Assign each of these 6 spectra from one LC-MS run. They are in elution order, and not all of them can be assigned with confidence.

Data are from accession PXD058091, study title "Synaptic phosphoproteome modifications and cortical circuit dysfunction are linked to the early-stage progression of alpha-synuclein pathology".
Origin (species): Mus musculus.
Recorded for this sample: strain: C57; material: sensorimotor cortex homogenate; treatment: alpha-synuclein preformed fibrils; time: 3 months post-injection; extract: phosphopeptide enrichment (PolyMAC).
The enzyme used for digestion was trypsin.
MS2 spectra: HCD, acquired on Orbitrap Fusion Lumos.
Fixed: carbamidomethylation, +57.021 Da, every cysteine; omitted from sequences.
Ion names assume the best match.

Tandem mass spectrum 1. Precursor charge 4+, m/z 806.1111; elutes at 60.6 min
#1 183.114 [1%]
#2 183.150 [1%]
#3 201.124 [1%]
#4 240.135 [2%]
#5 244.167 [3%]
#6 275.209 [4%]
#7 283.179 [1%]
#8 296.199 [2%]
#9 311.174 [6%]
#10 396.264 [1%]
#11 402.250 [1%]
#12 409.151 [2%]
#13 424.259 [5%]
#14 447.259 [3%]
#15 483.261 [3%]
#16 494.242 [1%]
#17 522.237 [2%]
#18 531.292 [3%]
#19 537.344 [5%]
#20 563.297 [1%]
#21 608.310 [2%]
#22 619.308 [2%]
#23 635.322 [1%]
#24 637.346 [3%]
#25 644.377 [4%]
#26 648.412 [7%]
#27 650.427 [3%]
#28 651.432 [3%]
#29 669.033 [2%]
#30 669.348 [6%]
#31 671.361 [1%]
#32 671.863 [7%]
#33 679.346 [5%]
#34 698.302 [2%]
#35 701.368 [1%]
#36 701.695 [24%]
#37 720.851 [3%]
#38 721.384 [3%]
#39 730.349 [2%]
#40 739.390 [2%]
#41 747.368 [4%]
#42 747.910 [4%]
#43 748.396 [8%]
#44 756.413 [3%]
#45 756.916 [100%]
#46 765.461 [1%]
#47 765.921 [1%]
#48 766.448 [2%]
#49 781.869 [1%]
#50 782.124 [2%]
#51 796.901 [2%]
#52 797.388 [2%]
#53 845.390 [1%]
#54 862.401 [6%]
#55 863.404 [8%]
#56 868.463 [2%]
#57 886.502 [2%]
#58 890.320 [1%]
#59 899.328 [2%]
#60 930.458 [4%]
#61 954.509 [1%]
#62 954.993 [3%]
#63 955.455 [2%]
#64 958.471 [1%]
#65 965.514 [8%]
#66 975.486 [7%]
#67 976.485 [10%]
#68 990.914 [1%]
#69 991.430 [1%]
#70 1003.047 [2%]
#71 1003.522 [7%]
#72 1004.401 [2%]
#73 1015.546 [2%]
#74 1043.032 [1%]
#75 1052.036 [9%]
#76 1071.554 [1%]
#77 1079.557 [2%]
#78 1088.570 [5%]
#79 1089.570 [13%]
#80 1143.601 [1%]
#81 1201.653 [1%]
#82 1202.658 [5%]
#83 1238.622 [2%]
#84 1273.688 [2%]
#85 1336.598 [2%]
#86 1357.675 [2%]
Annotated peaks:
402.250 → y(3)
531.292 → y(4)
563.297 → y(9)-H2O++
644.377 → y(5)
886.502 → y(7)
890.320 → b(15)-H2O++
899.328 → b(15)++
990.914 → b(18)-H3PO4++
1004.401 → b(17)++
1015.546 → y(8)
1143.601 → y(9)
Likeliest peptide: S(+79.97)VVNS(+79.97)PHHSTQSDTCPLAQEEILEINR, probability 25% / SVVNS(+79.97)PHHSTQS(+79.97)DTCPLAQEEILEINR, probability 10% / S(+79.97)VVNSPHHSTQS(+79.97)DTCPLAQEEILEINR, probability 10% / SVVNS(+79.97)PHHS(+79.97)TQSDTCPLAQEEILEINR, probability 10%
Localization is not certain.

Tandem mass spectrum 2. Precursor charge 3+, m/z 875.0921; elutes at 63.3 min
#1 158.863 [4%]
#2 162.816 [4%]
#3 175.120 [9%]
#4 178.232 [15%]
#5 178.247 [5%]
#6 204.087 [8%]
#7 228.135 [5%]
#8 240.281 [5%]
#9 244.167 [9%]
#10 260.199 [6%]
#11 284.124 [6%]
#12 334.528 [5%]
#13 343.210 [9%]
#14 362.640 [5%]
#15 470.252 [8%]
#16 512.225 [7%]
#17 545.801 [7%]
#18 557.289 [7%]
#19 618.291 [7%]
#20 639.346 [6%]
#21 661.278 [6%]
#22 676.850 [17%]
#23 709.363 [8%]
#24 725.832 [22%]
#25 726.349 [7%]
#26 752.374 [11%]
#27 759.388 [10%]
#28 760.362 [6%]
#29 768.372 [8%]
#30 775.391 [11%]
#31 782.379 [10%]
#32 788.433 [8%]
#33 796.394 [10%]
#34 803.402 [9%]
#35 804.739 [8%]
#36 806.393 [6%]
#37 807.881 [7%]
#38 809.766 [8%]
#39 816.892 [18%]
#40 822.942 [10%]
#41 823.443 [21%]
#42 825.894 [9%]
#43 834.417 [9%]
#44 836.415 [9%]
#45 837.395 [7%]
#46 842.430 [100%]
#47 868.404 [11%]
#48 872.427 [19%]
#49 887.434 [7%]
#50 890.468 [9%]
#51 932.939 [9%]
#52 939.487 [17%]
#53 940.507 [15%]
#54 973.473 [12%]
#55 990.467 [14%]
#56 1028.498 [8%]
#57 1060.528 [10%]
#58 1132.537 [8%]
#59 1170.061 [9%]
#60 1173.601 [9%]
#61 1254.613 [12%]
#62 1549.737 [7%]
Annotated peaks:
244.167 → y(2)
545.801 → b(10)-H3PO4++
557.289 → y(5)
676.850 → b(12)-H3PO4++
725.832 → b(12)++
759.388 → y(7)
782.379 → b(13)++
816.892 → b(14)-H2O++
825.894 → b(14)++
834.417 → b(15)-H3PO4++
837.395 → y(22)+++
842.430 → precursor-H3PO4+++
932.939 → b(16)++
973.473 → y(9)
1060.528 → y(10)
1173.601 → y(11)
Likeliest peptide: LVRPLSMSHS(+79.97)FDLSDVTTPESPK, probability 35% / LVRPLSMS(+79.97)HSFDLSDVTTPESPK, probability 35% / LVRPLS(+79.97)MSHSFDLSDVTTPESPK, probability 20%
Localization is not certain.
Protein: Protein spire homolog 1 (Spire1, Q52KF3)
Protein positions: 238-260

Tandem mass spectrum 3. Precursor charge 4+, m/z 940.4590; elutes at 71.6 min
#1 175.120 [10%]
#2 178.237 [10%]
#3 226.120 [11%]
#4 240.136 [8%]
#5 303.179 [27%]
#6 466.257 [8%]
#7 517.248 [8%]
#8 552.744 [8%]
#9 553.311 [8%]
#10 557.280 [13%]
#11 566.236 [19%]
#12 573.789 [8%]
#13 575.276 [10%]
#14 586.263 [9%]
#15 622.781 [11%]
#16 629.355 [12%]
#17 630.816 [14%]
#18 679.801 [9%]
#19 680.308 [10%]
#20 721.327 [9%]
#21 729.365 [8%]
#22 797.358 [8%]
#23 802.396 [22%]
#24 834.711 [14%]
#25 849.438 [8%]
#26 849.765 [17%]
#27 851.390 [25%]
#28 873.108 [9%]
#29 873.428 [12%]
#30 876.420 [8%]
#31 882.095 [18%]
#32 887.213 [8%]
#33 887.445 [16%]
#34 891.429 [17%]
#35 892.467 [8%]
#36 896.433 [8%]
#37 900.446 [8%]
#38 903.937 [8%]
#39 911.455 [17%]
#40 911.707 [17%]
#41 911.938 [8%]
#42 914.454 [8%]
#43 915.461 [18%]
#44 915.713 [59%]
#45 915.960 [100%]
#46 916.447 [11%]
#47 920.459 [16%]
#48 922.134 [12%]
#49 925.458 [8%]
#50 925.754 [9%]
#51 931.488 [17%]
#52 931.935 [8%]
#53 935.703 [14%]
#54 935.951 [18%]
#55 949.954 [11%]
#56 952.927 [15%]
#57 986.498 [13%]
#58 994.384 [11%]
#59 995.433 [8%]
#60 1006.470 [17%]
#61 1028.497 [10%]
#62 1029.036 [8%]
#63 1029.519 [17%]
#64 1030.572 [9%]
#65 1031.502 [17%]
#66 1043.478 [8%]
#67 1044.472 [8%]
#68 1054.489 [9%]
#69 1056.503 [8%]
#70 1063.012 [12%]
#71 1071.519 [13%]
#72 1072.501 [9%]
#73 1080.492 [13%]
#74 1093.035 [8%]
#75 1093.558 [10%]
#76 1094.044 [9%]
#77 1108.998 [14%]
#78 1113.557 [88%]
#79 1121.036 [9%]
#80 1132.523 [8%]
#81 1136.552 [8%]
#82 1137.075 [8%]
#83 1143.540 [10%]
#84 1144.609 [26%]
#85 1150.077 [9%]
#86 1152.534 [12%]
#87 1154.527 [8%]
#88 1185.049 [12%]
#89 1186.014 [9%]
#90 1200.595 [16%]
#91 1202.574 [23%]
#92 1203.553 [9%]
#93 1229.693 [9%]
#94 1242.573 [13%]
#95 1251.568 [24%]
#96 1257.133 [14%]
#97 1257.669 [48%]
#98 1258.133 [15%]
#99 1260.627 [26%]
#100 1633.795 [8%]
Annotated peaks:
175.120 → y(1)
466.257 → b(8)++
575.276 → y(5)
629.355 → b(11)++
834.711 → y(24)+++
903.937 → y(17)-H3PO4++
915.960 → precursor-H3PO4++++
935.951 → precursor-H2O++++
952.927 → y(17)++
1030.572 → b(9)
1031.502 → y(20)-H3PO4++
1080.492 → y(20)++
1108.998 → y(21)++
1144.609 → b(10)
1202.574 → y(24)-H3PO4++
1242.573 → y(24)-H2O++
1251.568 → y(24)++
Likeliest peptide: RLFLGDQTVNLPTSGPGTPDSIEGVSQHLS(+79.97)PESSR, probability 60% / RLFLGDQTVNLPTSGPGTPDSIEGVS(+79.97)QHLSPESSR, probability 10% / RLFLGDQTVNLPTSGPGTPDS(+79.97)IEGVSQHLSPESSR, probability 5%
Localization is not certain.

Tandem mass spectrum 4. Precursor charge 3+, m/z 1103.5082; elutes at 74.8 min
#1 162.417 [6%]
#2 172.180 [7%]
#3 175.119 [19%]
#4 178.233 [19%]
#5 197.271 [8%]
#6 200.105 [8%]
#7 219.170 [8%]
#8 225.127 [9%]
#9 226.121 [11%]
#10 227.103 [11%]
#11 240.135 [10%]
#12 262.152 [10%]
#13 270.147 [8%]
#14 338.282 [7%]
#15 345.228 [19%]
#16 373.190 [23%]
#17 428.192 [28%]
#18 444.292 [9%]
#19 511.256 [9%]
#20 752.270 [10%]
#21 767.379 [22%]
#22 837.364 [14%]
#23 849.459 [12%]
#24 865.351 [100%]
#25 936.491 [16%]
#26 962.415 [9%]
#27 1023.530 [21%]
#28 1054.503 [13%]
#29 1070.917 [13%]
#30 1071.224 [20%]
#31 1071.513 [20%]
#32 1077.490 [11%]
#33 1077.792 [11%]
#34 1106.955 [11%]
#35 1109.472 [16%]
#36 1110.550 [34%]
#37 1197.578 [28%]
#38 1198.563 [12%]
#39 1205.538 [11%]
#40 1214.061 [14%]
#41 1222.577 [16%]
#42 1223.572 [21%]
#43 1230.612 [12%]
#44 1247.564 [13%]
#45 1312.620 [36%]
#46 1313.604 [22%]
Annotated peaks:
175.119 → y(1)
200.105 → int. QA
227.103 → int. PE
345.228 → y(3)
373.190 → int. PFQ
428.192 → b(4)-H3PO4
444.292 → y(4)
752.270 → b(6)
767.379 → b(7)-H3PO4
849.459 → y(8)
865.351 → b(7)
936.491 → y(9)
962.415 → b(8)
1023.530 → y(10)
1109.472 → b(9)
1110.550 → y(11)
1197.578 → y(12)
1214.061 → y(25)-NH3++
1222.577 → y(25)++
1312.620 → y(13)
Likeliest peptide: RSDS(+79.97)PEIPFQAATGSSDGLDSSSSGNSFVGLR, probability 75% / RS(+79.97)DSPEIPFQAATGSSDGLDSSSSGNSFVGLR, probability 15%
Localization is not certain.

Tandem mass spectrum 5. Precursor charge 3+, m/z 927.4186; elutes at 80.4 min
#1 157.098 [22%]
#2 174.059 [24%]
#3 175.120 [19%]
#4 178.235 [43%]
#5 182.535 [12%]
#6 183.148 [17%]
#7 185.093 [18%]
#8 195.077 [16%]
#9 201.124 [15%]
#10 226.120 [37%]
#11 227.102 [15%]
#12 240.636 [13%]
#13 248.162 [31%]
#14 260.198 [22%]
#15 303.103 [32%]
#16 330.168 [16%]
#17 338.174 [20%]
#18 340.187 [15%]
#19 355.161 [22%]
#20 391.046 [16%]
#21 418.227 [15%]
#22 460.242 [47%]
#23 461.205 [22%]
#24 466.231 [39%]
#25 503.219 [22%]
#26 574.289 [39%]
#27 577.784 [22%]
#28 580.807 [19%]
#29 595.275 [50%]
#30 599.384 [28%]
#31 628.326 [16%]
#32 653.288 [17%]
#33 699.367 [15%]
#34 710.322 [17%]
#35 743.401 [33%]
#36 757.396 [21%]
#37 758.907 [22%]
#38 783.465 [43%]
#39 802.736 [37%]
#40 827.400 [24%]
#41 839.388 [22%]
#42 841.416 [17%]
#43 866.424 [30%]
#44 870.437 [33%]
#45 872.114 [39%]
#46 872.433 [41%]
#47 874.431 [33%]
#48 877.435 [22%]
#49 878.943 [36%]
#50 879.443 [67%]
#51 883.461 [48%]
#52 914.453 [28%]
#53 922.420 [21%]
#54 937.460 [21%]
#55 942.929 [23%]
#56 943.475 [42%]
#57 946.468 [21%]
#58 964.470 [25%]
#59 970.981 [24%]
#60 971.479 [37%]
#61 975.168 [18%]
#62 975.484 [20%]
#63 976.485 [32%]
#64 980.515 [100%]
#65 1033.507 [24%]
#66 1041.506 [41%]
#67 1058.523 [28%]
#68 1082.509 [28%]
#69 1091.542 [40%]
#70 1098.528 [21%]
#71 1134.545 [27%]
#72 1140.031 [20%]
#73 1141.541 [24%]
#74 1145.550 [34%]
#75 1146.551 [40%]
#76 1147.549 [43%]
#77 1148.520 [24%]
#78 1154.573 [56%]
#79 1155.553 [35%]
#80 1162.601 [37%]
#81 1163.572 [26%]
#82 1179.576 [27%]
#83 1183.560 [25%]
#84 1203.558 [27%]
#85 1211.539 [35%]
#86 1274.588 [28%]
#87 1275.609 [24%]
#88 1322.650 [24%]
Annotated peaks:
174.059 → b(1)
260.198 → y(2)
303.103 → b(2)
503.219 → b(4)
599.384 → y(5)
783.465 → y(7)
1041.506 → y(9)-NH3
1058.523 → y(9)
1145.550 → y(10)
1146.551 → y(10) M+1
1147.549 → y(10) M+2
1274.588 → y(11)
Likeliest peptide: (+42.01)-MELSPRS(+79.97)PPEM(+15.99)LESDCPSPLELK, probability 75% / (+42.01)-MELS(+79.97)PRSPPEM(+15.99)LESDCPSPLELK, probability 10%
Localization is not certain.
Protein: Dual specificity calcium/calmodulin-dependent 3',5'-cyclic nucleotide phosphodiesterase 1B (Pde1b, Q01065)
Protein positions: 1-23

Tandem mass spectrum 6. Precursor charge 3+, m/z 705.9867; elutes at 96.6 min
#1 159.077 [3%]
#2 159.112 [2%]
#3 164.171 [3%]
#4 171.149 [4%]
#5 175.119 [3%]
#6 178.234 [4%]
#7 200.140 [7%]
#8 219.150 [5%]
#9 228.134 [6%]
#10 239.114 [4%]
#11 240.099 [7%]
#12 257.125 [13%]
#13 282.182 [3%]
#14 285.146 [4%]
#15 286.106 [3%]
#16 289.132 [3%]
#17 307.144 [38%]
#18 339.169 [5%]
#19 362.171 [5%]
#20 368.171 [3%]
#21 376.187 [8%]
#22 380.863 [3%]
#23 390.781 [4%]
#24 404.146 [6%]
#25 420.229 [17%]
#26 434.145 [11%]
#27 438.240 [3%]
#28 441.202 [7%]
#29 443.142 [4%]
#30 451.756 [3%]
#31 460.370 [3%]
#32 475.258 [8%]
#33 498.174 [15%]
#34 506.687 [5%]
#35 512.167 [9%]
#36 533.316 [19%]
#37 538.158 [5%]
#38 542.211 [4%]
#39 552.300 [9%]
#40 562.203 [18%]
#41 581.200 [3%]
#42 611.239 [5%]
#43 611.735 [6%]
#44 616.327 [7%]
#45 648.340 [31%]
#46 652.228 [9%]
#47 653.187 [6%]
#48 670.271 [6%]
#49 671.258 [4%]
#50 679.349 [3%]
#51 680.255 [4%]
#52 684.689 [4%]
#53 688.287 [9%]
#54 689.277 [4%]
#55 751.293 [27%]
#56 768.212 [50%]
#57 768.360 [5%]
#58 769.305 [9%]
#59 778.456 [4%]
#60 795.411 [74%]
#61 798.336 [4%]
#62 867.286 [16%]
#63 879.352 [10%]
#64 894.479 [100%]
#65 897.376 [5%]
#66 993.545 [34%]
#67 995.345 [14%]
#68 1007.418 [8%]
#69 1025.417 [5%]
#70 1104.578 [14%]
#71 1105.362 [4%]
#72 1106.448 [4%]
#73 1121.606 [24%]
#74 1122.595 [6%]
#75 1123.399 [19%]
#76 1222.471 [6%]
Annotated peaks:
159.077 → b(2)
200.140 → int. VQ-CO
228.134 → int. VQ
257.125 → int. QQ
289.132 → y(2)-H2O
307.144 → y(2)
362.171 → int. VFD
376.187 → int. FDL
420.229 → y(3)
443.142 → int. PDDD
475.258 → int. VFDL
533.316 → y(4)
538.158 → b(5)
542.211 → int. PDDDV
552.300 → y(9)-H2O++
616.327 → y(10)-H2O++
648.340 → y(5)
653.187 → b(6)
670.271 → int. PDDDVQ
768.212 → b(7)
769.305 → b(8)-H3PO4
795.411 → y(6)
867.286 → b(8)
894.479 → y(7)
897.376 → b(9)-H3PO4
993.545 → y(8)
995.345 → b(9)
1025.417 → b(10)-H3PO4
1104.578 → y(9)-NH3
1121.606 → y(9)
1123.399 → b(10)
1222.471 → b(11)
Likeliest peptide: ASS(+79.97)PDDDVQQVVFDLICK, probability 95%
Cleavages seen: 13 of 17
Protein: Protein DOP1A (Dop1a, Q8BL99)
Protein positions: 1138-1155
Residues whose order the peaks leave open: A1-S2, S3-D5, C17-K18